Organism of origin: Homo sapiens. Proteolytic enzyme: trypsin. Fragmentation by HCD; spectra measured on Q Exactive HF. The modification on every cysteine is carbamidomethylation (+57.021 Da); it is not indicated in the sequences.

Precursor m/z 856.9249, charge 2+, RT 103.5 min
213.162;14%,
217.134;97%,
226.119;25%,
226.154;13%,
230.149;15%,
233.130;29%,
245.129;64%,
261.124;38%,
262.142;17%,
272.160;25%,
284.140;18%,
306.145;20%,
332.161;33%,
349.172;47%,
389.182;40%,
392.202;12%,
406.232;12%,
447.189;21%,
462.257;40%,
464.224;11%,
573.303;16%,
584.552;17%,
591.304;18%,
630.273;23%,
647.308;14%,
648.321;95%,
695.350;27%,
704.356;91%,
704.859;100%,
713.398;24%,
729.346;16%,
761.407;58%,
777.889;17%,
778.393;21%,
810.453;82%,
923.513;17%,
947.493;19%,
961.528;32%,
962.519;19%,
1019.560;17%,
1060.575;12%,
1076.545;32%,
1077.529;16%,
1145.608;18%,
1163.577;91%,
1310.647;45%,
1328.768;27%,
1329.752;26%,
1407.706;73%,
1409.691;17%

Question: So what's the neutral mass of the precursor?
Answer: From (m/z − 1.00728) × 2 we get 1711.835 Da.

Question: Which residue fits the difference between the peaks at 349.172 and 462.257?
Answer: A difference of 113.085 is observed; it matches leucine or isoleucine (L/I), residue mass 113.084.

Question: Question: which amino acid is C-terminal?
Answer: That is lysine (K).

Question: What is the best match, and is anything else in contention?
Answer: SAFPFSDK[Lactyl]LGELSDK - 0.90

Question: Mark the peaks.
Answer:
ion	m/z
int(FP-CO)	217.134
int(FP)	245.129
y2	262.142
b3	306.145
int(PFS)	332.161
y3	349.172
int(PFSD)	447.189
y4	462.257
y5	591.304
y11-NH3++	647.308
y6	648.321
y12-H2O++	695.350
y12++	704.356
y12++ iso1	704.859
y7	761.407
y13++	777.889
y13++ iso1	778.393
y8	961.528
y9	1076.545
y10	1163.577
y11	1310.647
y12	1407.706

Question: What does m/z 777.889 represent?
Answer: For m/z 777.889, the assignment is y13++: the last 13 residues (FPFSDKLGELSDK), charge 2+.

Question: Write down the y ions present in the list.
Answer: y2, y3, y4, y5, y6, y7, y8, y9, y10, y11, y12 and y13.